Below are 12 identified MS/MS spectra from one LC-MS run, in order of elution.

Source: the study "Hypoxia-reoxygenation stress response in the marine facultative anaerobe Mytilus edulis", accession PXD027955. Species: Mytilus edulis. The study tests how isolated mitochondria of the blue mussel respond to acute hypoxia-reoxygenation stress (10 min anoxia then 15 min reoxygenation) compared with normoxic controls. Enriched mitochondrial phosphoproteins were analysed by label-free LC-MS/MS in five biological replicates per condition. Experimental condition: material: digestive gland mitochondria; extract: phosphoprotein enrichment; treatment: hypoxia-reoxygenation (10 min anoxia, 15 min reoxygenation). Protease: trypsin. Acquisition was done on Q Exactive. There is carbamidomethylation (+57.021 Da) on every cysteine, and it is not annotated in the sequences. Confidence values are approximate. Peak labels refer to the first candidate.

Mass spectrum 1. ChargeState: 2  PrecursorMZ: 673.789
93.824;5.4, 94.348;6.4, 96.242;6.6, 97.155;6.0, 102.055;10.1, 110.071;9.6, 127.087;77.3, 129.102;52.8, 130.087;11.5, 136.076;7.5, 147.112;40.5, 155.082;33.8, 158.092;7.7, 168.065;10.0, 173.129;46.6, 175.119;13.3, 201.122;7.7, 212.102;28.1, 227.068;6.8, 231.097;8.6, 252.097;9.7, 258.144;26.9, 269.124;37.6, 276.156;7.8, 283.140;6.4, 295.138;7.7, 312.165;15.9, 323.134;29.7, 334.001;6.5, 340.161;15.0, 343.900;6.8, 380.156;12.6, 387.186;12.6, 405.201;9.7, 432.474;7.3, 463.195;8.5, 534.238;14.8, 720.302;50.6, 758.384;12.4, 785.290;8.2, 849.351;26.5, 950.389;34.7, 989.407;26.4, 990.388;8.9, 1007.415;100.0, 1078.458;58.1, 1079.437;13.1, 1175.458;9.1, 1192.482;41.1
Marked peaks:
- y1, 147.112
- y2, 276.156
- y3, 405.201
- y4, 534.238
- y6, 720.302
- y7, 849.351
- y8, 950.389
- y9, 1007.415
- y10, 1078.458
- y11, 1192.482
- b2, 155.082
- b3, 269.124
- b4, 340.161
- y1-H2O, 129.102
- y1-NH3, 130.087
- y2-H2O, 258.144
- y3-H2O, 387.186
- y9-H2O, 989.407
- y9-NH3, 990.388
- y11-NH3, 1175.458
- b3-NH3, 252.097
- b4-NH3, 323.134
- b5-NH3, 380.156
- a2, 127.087
- a4, 312.165
- internal PN, 212.102
- internal TE, 231.097
- internal PNA, 283.140
- imm E, 102.055
Putative IDs:
#1 GPNAGTEGEEEEK, 0.99
PTMs: none
Cleavages seen: 10 of 12

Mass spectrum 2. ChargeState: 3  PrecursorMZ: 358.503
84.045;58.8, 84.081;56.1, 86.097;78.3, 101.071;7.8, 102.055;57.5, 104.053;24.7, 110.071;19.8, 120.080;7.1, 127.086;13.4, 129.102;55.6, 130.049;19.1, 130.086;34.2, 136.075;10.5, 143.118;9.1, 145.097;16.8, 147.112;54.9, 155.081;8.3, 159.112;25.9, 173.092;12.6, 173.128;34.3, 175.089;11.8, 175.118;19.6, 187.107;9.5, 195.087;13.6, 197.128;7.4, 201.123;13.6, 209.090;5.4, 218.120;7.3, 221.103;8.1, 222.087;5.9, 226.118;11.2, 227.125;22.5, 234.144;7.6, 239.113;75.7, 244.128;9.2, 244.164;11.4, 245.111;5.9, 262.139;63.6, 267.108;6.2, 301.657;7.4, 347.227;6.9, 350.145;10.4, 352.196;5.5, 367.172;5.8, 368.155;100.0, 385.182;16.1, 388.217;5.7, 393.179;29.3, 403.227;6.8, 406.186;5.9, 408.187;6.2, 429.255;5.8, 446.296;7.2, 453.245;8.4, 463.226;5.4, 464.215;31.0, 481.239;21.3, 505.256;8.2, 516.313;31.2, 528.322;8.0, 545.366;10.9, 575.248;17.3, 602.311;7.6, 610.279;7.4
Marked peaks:
- y1, 147.112
- y2, 262.139
- y3, 393.179
- y4, 464.215
- b2, 239.113
- b3, 368.155
- b4, 481.239
- b5, 610.279
- y1-H2O, 129.102
- y1-NH3, 130.086
- y2-H2O, 244.128
- y2-NH3, 245.111
- y5-H2O, 575.248
- b2-H2O, 221.103
- b3-H2O, 350.145
- b4-H2O, 463.226
- a4, 453.245
- internal HE, 267.108
- imm E-H2O, 84.045
- imm K-NH3, 84.081
- imm L/I, 86.097
- imm E, 102.055
- imm M, 104.053
- imm H, 110.071
Putative IDs:
#1 THEIEAMDK, 0.99
PTMs: none
Cleavages seen: 7 of 8

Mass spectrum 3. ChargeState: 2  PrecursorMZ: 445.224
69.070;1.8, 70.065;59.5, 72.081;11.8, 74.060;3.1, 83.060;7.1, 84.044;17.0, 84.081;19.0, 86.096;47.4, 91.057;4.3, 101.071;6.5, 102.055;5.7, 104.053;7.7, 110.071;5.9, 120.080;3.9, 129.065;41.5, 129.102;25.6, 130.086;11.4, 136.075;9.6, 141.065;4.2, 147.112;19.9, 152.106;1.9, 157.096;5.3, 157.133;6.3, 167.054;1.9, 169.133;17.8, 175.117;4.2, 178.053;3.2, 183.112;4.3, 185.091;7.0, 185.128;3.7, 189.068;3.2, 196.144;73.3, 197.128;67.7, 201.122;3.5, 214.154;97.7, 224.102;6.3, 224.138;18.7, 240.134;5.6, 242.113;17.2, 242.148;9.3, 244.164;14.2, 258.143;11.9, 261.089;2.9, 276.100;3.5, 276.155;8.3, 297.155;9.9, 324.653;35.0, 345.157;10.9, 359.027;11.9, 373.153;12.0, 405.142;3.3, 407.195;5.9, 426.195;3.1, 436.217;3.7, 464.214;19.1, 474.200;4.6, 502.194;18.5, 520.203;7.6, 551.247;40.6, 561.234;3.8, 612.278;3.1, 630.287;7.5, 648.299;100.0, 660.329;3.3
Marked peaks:
- y1, 147.112
- y2, 276.155
- y3, 407.195
- y4, 464.214
- y5, 551.247
- y6, 648.299
- y6^2, 324.653
- b2, 242.148
- y1-H2O, 129.102
- y1-NH3, 130.086
- y2-H2O, 258.143
- y6-H2O, 630.287
- b2-H2O, 224.138
- a1, 101.071
- a2, 214.154
- precursor-H2O^2, 436.217
- internal PS-CO, 157.096
- internal PS, 185.091
- internal GM, 189.068
- internal PSG-H2O, 224.102
- internal PSG, 242.113
- internal ME, 261.089
- internal SGM, 276.100
- internal PSGM, 373.153
- internal SGME, 405.142
- internal PSGME, 502.194
- imm P, 70.065
- imm E-H2O, 84.044
- imm K-NH3, 84.081
- imm L/I, 86.096
- imm E, 102.055
- imm M, 104.053
Putative IDs:
#1 QIPSGMEK, 0.99
PTMs: none
Cleavages seen: 6 of 7

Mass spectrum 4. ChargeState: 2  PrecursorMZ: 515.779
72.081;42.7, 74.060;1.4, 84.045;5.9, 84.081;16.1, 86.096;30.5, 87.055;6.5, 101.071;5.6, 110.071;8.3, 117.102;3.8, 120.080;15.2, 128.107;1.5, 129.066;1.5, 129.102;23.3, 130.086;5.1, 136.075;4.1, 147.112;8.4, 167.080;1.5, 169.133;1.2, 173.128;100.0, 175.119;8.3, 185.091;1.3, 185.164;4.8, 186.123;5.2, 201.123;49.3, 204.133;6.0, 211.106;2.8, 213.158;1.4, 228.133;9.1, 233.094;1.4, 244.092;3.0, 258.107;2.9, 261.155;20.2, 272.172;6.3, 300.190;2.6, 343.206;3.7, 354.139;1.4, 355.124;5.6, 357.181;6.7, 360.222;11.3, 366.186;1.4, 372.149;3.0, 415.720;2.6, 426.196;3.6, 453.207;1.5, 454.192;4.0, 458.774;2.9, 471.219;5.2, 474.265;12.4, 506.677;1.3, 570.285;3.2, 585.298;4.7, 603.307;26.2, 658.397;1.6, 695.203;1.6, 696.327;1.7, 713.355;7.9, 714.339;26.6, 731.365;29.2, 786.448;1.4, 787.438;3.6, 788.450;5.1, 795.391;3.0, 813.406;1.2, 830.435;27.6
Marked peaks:
- y1, 147.112
- y2, 204.133
- y3, 261.155
- y4, 360.222
- y5, 474.265
- y6, 603.307
- y7, 731.365
- y7^2, 366.186
- y8, 830.435
- y8^2, 415.720
- b2, 201.123
- b3, 300.190
- y1-H2O, 129.102
- y1-NH3, 130.086
- y2-H2O, 186.123
- y6-H2O, 585.298
- y7-H2O, 713.355
- y7-NH3, 714.339
- y7-H2O^2, 357.181
- y8-NH3, 813.406
- a2, 173.128
- internal LV-CO, 185.164
- internal LV, 213.158
- internal VQ, 228.133
- internal EN, 244.092
- internal QE, 258.107
- internal QEN-H2O, 354.139
- internal QEN, 372.149
- internal VQEN, 471.219
- imm V, 72.081
- imm E-H2O, 84.045
- imm K-NH3, 84.081
- imm L/I, 86.096
- imm N, 87.055
- imm Q, 101.071
Putative IDs:
#1 SLVQENVGGK, 0.99
PTMs: none
Cleavages seen: 8 of 9

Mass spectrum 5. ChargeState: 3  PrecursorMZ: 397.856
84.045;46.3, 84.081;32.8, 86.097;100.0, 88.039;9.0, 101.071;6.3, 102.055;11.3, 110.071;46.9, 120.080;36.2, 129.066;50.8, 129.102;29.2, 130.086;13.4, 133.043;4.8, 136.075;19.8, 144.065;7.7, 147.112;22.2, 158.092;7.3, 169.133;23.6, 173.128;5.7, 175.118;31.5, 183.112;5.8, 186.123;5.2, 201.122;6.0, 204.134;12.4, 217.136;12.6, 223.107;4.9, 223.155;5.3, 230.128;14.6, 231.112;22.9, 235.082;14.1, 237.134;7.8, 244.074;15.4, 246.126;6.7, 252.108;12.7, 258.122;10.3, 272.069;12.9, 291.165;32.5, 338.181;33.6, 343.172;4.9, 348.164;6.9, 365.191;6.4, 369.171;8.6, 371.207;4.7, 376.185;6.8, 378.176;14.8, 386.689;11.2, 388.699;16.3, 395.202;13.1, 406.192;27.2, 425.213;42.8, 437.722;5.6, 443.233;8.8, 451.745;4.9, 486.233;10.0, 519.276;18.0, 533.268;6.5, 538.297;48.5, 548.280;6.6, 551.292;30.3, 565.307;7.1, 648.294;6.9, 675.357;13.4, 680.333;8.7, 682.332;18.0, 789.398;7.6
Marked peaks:
- y1, 175.118
- y2, 338.181
- y3, 425.213
- y4, 538.297
- y5, 675.357
- y6, 789.398
- y6^2, 395.202
- y7^2, 451.745
- y1-NH3, 158.092
- y6-NH3^2, 386.689
- y7-NH3^2, 443.233
- b2-H2O, 272.069
- a1, 102.055
- internal LNH, 365.191
- imm E-H2O, 84.045
- imm L/I, 86.097
- imm H, 110.071
- imm C(cam), 133.043
- imm Y, 136.075
Putative IDs:
#1 ECLNHLSYR, 0.99
PTMs: only the fixed ones
Cleavages seen: 7 of 8

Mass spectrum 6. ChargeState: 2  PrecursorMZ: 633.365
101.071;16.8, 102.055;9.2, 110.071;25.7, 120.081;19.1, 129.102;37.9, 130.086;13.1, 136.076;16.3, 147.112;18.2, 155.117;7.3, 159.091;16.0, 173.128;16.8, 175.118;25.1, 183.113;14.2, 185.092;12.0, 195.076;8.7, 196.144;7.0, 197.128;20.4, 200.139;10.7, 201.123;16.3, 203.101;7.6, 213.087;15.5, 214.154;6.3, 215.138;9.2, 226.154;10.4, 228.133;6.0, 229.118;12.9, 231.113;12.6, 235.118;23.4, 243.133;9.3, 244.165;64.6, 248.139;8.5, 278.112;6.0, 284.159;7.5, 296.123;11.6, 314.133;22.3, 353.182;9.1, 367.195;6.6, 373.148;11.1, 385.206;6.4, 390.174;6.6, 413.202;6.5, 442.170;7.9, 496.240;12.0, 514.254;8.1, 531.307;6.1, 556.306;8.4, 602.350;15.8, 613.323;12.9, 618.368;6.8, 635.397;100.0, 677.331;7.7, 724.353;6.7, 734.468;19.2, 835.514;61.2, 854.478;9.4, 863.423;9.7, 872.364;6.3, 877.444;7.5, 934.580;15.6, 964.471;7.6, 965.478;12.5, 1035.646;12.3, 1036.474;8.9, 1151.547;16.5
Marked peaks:
- y1, 175.118
- y5, 635.397
- y6, 734.468
- y7, 835.514
- y8, 934.580
- y5-NH3, 618.368
- b2-H2O, 213.087
- b3-H2O, 314.133
- b4-H2O, 413.202
- b5-H2O, 514.254
- b6-H2O, 613.323
- a1, 102.055
- a2, 203.101
- imm H, 110.071
Putative IDs:
#1 ETTVTVPHLIR, 0.99
PTMs: none
Cleavages seen: 5 of 10

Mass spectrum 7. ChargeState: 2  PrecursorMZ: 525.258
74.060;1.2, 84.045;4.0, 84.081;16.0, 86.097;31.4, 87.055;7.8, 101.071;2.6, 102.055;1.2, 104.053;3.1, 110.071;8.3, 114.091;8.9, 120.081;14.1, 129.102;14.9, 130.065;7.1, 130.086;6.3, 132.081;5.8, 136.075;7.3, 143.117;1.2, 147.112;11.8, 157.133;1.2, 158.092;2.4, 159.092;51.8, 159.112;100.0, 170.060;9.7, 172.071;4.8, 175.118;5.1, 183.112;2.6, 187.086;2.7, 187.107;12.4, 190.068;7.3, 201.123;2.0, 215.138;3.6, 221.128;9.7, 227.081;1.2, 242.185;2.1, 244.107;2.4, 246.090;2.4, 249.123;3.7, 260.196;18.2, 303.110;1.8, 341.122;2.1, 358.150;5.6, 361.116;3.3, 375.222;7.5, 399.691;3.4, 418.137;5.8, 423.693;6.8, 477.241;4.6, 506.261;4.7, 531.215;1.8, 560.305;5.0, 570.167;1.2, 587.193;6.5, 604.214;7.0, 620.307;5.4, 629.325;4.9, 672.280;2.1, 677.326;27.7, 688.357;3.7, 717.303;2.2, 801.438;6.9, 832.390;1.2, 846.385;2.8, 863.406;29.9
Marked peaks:
- y1, 147.112
- y2, 260.196
- y3, 375.222
- y4, 506.261
- y5, 620.307
- y6, 677.326
- y7, 863.406
- b2, 187.107
- y1-H2O, 129.102
- y1-NH3, 130.086
- y2-H2O, 242.185
- y7-NH3, 846.385
- y7-NH3^2, 423.693
- a2, 159.112
- internal GN, 172.071
- internal WG, 244.107
- internal NM, 246.090
- internal GNM, 303.110
- internal WGN, 358.150
- internal NMD, 361.116
- internal GNMD, 418.137
- imm K-NH3, 84.081
- imm L/I, 86.097
- imm N, 87.055
- imm M, 104.053
- imm W, 159.092
Putative IDs:
#1 SVWGNMDLK, 0.99
PTMs: none
Cleavages seen: 7 of 8

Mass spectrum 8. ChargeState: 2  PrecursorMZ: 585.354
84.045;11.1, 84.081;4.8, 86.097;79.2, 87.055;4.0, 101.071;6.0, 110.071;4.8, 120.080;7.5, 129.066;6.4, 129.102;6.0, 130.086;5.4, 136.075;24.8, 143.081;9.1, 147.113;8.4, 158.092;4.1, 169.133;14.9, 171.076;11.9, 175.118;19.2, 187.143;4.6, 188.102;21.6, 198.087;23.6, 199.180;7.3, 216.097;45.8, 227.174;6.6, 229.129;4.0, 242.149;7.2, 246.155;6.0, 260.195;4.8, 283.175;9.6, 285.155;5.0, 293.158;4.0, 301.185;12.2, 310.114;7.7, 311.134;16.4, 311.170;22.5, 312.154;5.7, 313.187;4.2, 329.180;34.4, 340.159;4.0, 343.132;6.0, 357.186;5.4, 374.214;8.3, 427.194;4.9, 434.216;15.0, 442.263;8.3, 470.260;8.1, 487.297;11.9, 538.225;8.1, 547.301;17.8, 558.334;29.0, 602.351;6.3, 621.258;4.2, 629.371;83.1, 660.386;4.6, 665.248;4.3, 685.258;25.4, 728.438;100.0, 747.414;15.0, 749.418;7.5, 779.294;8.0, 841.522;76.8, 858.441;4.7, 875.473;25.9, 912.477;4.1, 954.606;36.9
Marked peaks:
- y1, 175.118
- y2, 246.155
- y3, 374.214
- y4, 487.297
- y5, 558.334
- y6, 629.371
- y7, 728.438
- y8, 841.522
- y9, 954.606
- b2, 216.097
- b3, 329.180
- b4, 442.263
- y1-NH3, 158.092
- y2-NH3, 229.129
- y3-NH3, 357.186
- b2-H2O, 198.087
- b3-H2O, 311.170
- b3-NH3, 312.154
- a1, 87.055
- a2, 188.102
- a3, 301.185
- internal AA, 143.081
- internal LL-CO, 199.180
- internal LL, 227.174
- internal LQ, 242.149
- internal ALQ, 313.187
- imm Q-NH3, 84.045
- imm L/I, 86.097
- imm Q, 101.071
Putative IDs:
#1 NTLLVAALQAR, 0.99
PTMs: none
Cleavages seen: 9 of 10

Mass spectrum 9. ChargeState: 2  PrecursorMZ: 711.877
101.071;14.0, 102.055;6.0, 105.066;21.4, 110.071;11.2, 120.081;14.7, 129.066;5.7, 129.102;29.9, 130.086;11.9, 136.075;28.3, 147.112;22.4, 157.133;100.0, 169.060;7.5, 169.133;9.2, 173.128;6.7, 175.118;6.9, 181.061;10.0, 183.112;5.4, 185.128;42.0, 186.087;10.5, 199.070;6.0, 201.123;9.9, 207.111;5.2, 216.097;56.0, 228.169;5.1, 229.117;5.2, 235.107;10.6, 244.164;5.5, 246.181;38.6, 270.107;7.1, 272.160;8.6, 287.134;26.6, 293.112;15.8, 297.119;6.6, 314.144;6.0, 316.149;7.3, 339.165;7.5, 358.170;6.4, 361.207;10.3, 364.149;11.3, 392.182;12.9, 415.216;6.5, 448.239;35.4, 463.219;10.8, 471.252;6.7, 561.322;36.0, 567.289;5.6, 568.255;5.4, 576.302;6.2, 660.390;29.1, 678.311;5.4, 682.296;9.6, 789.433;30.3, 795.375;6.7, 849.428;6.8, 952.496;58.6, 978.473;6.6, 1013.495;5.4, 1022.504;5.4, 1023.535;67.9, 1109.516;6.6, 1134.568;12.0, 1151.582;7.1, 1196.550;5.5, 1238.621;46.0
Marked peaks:
- y1, 147.112
- y2, 246.181
- y3, 361.207
- y4, 448.239
- y5, 561.322
- y6, 660.390
- y7, 789.433
- y8, 952.496
- y9, 1023.535
- y10, 1151.582
- y10^2, 576.302
- y11, 1238.621
- b2, 185.128
- b3, 272.160
- b5, 471.252
- y1-H2O, 129.102
- y1-NH3, 130.086
- y2-H2O, 228.169
- y10-NH3, 1134.568
- y10-H2O^2, 567.289
- a2, 157.133
- a3, 244.164
- internal IS-CO, 173.128
- internal IS-H2O, 183.112
- internal IS, 201.123
- internal AY-CO, 207.111
- internal SQ, 216.097
- internal EV, 229.117
- internal AY, 235.107
- internal SQA, 287.134
- internal YE, 293.112
- internal LSD, 316.149
- internal AYE, 364.149
- internal YEV, 392.182
- internal VLSD, 415.216
- internal AYEV, 463.219
- imm Q, 101.071
- imm E, 102.055
- imm Y, 136.075
Putative IDs:
#1 AISQAYEVLSDVK, 0.99
PTMs: none
Cleavages seen: 11 of 12

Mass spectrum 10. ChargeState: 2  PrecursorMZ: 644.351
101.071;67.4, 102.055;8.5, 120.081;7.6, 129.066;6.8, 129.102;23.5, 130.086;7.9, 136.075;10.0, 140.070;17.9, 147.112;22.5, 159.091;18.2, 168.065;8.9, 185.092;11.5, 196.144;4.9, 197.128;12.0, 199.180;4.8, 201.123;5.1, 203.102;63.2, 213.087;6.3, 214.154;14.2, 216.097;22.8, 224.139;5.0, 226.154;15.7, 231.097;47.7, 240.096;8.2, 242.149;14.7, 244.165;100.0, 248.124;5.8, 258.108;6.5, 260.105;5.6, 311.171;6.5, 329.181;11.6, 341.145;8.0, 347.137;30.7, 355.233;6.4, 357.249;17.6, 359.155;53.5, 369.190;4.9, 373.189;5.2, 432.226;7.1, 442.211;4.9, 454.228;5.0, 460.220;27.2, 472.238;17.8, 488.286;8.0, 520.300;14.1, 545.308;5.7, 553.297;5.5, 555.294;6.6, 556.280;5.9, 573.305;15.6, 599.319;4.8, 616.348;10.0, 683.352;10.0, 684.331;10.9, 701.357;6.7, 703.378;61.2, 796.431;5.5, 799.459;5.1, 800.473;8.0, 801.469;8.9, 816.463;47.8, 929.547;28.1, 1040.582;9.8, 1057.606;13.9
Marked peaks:
- y1, 147.112
- y2, 244.165
- y3, 357.249
- y4, 488.286
- y5, 616.348
- y6, 703.378
- y7, 816.463
- y8, 929.547
- y9, 1057.606
- b2, 231.097
- b3, 359.155
- b4, 472.238
- y1-H2O, 129.102
- y1-NH3, 130.086
- y2-H2O, 226.154
- y5-NH3, 599.319
- y9-NH3, 1040.582
- y9-H2O^2, 520.300
- b2-H2O, 213.087
- b3-H2O, 341.145
- b4-H2O, 454.228
- a2, 203.102
- internal IS, 201.123
- internal QL-CO, 214.154
- internal SQ, 216.097
- internal EQ-H2O, 240.096
- internal QL, 242.149
- internal EQ, 258.108
- internal QM, 260.105
- internal ISQ-H2O, 311.171
- internal ISQ, 329.181
- internal SQM, 347.137
- internal QLI, 355.233
- internal QML, 373.189
- internal ISQM, 460.220
- imm Q, 101.071
- imm E, 102.055
Putative IDs:
#1 TEQLISQMLPK, 0.99
PTMs: none
Cleavages seen: 9 of 10

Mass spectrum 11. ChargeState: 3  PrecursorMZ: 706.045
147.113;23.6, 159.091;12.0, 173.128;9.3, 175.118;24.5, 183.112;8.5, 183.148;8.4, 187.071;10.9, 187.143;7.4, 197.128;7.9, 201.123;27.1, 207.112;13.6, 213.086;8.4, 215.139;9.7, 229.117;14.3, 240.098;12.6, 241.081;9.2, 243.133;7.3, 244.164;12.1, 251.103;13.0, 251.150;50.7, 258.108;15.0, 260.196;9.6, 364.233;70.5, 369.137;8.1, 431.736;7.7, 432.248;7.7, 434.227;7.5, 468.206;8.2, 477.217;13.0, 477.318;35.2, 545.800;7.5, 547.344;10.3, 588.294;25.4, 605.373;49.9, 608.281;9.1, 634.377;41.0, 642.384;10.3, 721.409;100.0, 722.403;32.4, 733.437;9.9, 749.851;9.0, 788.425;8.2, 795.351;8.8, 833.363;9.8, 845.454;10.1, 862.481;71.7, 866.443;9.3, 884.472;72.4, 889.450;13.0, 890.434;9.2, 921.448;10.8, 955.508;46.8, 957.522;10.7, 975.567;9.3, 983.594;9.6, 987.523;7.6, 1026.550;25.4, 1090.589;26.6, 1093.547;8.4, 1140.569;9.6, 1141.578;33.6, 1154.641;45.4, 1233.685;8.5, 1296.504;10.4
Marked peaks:
- y1, 147.113
- y2, 260.196
- y3^2, 187.143
- y5, 547.344
- y6, 634.377
- y7, 721.409
- y8, 884.472
- y9, 955.508
- y10, 1026.550
- y11, 1141.578
- b2, 251.150
- b3, 364.233
- b4, 477.318
- b5, 605.373
- b6, 733.437
- b7, 862.481
- b7^2, 431.736
- b8, 975.567
- b9, 1090.589
- b9^2, 545.800
- y8-NH3^2, 434.227
- b7-NH3, 845.454
- internal SL-CO, 173.128
- internal SL-H2O, 183.112
- internal DA, 187.071
- internal SL, 201.123
- internal EL-CO, 215.139
- internal LD, 229.117
- internal QE-H2O, 240.098
- internal EL, 243.133
- internal YS, 251.103
- internal QE, 258.108
Putative IDs:
#1 LHILQQELDAAYSSSSLLK, 0.99
PTMs: none
Cleavages seen: 16 of 18

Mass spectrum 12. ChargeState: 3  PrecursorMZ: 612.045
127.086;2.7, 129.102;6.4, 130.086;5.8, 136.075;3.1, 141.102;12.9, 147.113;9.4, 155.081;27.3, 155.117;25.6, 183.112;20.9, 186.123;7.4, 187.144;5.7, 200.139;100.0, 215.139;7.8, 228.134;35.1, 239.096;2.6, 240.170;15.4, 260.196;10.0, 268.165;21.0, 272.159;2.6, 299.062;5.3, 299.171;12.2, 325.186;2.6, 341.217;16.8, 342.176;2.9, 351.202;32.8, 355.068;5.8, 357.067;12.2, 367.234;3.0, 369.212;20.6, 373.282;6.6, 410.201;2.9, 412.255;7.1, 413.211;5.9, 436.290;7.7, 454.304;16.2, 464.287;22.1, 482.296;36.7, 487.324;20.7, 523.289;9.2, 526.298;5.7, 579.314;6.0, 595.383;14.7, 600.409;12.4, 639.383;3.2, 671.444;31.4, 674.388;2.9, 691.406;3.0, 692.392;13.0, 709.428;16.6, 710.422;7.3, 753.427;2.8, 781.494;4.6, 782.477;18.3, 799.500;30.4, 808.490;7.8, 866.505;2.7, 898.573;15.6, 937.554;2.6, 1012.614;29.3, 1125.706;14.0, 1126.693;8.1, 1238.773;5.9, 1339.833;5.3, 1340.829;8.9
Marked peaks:
- y1, 147.113
- y2, 260.196
- y3, 373.282
- y3^2, 187.144
- y4, 487.324
- y5, 600.409
- y6, 671.444
- y7, 799.500
- y8, 898.573
- y9, 1012.614
- y10, 1125.706
- y11, 1238.773
- y12, 1339.833
- b2, 228.134
- b3, 325.186
- b7, 709.428
- y1-H2O, 129.102
- y1-NH3, 130.086
- y7-NH3, 782.477
- b6-NH3, 579.314
- b7-H2O, 691.406
- b7-NH3, 692.392
- a2, 200.139
- internal PG-CO, 127.086
- internal PG, 155.081
- internal IT, 215.139
- internal IPG, 268.165
- internal GIT, 272.159
- internal VQA, 299.171
- internal LIN, 341.217
- internal NVQ, 342.176
- internal PGIT, 369.212
- internal VQAL, 412.255
- internal NVQA, 413.211
- internal LNLL, 454.304
- internal PGITL, 482.296
- internal PGITLI, 595.383
Putative IDs:
#1 NIPGITLINVQALNLLK, 0.99
PTMs: none
Cleavages seen: 14 of 16